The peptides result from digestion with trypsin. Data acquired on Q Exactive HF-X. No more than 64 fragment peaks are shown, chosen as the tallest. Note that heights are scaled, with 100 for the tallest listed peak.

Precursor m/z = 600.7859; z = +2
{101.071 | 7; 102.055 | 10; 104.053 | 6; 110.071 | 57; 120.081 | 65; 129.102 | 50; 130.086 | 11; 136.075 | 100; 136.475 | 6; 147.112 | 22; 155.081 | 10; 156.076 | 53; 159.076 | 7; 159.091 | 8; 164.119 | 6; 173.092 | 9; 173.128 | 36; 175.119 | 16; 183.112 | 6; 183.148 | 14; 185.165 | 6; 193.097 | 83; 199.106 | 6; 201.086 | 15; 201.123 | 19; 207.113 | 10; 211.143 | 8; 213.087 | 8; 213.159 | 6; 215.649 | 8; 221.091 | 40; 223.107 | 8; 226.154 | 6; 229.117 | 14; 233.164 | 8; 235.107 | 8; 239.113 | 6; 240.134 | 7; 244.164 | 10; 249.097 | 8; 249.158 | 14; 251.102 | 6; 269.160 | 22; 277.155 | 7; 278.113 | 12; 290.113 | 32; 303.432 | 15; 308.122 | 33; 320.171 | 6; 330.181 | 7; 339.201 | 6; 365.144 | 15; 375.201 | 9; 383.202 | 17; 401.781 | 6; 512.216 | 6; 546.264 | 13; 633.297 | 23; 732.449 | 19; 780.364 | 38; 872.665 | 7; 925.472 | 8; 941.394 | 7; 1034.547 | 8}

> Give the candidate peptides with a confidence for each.
  GYSLFSYNIH | confident

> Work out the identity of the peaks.
m/z 110.071: immonium H
m/z 120.081: immonium F
m/z 136.075: immonium Y
m/z 156.076: y(1)
m/z 173.128: int. SL-CO
m/z 183.112: int. SL-H2O
m/z 193.097: a(2)
m/z 201.123: int. SL
m/z 207.113: int. FS-CO
m/z 221.091: b(2)
m/z 223.107: int. YS-CO
m/z 235.107: int. FS
m/z 251.102: int. YS
m/z 269.160: y(2)
m/z 278.113: int. YN
m/z 290.113: b(3)-H2O
m/z 308.122: b(3)
m/z 365.144: int. SYN
m/z 383.202: y(3)
m/z 546.264: y(4)
m/z 633.297: y(5)
m/z 780.364: y(6)

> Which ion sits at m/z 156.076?
Ion: y(1). m/z: 156.076. Corresponds to the last residue (H), charge 1+.

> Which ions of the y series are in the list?
y1, y2, y3, y4, y5 and y6.

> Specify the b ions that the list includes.
b2 and b3.

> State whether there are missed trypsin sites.
Missed sites: 0.